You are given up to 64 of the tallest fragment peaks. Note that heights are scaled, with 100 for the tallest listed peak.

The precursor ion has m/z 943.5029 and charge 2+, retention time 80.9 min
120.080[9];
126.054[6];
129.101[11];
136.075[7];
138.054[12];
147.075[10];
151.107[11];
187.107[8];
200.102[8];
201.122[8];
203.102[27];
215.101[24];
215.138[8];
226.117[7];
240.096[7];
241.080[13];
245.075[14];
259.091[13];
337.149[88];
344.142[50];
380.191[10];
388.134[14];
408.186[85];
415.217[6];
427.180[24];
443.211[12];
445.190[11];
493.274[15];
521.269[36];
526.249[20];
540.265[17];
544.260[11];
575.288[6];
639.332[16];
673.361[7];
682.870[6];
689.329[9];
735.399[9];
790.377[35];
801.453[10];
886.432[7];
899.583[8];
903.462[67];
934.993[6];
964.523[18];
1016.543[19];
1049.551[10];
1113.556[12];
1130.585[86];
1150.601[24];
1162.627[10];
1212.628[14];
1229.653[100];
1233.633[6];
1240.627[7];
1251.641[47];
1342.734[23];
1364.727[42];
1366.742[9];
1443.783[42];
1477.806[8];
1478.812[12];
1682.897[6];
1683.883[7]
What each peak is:
y1 +Q: 147.08
y5: 575.29
y6 +N: 689.33
y7 +T: 790.38
y8 +L: 903.46
y9 +I: 1016.54
y10 +N: 1130.59
y11 +V: 1229.65
y12 +I: 1342.73
y13 +T: 1443.78
b2 +VD: 215.10
b3 +E: 344.14
b4 +V: 443.21
b5 +T: 544.26
y2-H2O: 200.10
y8-NH3: 886.43
y10-NH3: 1113.56
y11-NH3: 1212.63
b5-H2O: 526.25
b6-H2O: 639.33
a2: 187.11
a4: 415.22
parent-NH3^2: 934.99
int. VT: 201.12
int. TI: 215.14
int. DE: 245.08
int. DEVT: 445.19
Candidate: VDEVTIVNILTNRSNAQ
Assignment confidence: confident
Molecular formula: C79H136N24O29; Intensity explained: 49%; Backbone bonds with an ion: 12 of 16; Source protein: Annexin A2 (ANXA2, P07355); Position in protein: 51-67; Taxon: Homo sapiens; Observed mass: 1884.991 Da; Order taken from the database: V1-D2, R13-A16

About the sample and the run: Organism of origin: Homo sapiens. Sample details: material: tumor tissue; clinical group: clear cell renal cell carcinoma; extract: HLA class II peptides (Tü39 and L243 immunoprecipitation). These are peptides measured without any protease digest. Instrument: LTQ Orbitrap, HCD.